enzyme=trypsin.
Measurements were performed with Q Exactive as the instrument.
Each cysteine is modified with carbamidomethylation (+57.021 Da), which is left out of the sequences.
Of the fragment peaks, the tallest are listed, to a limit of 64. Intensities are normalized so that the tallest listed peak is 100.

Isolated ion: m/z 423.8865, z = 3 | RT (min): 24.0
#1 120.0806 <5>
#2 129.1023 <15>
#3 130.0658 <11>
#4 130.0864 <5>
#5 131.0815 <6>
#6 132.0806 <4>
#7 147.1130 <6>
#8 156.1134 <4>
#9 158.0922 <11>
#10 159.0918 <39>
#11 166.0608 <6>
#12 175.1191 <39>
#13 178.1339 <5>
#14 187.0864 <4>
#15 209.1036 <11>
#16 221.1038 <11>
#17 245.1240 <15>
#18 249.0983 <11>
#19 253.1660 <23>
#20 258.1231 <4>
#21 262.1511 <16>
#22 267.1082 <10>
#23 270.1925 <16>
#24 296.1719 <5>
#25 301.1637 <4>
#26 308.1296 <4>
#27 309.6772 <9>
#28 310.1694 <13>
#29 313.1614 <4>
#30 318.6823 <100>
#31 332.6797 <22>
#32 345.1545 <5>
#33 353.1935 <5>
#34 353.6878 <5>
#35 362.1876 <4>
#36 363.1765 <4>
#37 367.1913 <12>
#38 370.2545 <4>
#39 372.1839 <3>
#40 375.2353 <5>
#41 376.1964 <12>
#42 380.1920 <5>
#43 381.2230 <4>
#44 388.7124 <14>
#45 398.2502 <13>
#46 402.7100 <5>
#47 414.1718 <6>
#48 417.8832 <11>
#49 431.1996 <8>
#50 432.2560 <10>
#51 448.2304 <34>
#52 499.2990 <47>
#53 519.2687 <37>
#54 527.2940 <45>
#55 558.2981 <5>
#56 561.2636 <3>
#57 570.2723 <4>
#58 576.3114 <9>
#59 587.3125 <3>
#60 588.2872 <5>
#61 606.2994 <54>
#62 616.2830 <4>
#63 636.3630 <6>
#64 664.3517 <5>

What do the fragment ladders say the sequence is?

For the precursor at m/z 423.8865 in charge state 3+, the neutral mass is 1268.638 Da.

y series, read from the C-terminus, starting from water plus a proton (19.018):
y1 175.1191: +156.1013 = R
y2 262.1511: +87.0320 = S
y3 448.2304: +186.0793 = W
y4 519.2687: +71.0383 = A
y5 606.2994: +87.0307 = S
Gap from the last y ion to MH+: 663.35 = an open gap

The b-ion series, read from the N-terminus, with a start of 1.007 (one proton):
b2 270.1925: +269.1852 = perhaps L/I + R (order unknown)
b3 398.2502: +128.0577 = Q
b4 527.2940: +129.0438 = E
b5 664.3517: +137.0577 = H

Putting the steps together: <269.1852>QEHSAWSR. This is not a full sequence.

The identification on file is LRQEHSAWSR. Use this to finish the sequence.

LR accounts for the 269.1852 gap (calc. 269.185).
Peptide mass: 1268.637 Da (calculated).

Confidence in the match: 0.99
What each peak is: {"y1-NH3": 158.0922, "imm. W": 159.0918, "y1": 175.1191, "y2-NH3": 245.1240, "b2-NH3": 253.1660, "AW internal": 258.1231, "y2": 262.1511, "b2": 270.1925, "b5++": 332.6797, "SAW internal": 345.1545, "y6-H2O++": 363.1765, "b6-H2O++": 367.1913, "a3": 370.2545, "y6++": 372.1839, "b6++": 376.1964, "b3-NH3": 381.2230, "b3": 398.2502, "b7-H2O++": 402.7100, "prec-H2O+++": 417.8832, "y3-NH3": 431.1996, "y3": 448.2304, "a4": 499.2990, "y4": 519.2687, "b4": 527.2940, "y9-NH3++": 570.2723, "y5-H2O": 588.2872, "y5": 606.2994, "b5": 664.3517}
Probable co-eluting peptide: EHLNDSGSGSLR (3+, m/z 424.54): b2 267.1082, y3 375.2353, b3 380.1920, y4 432.2560, y6 576.3114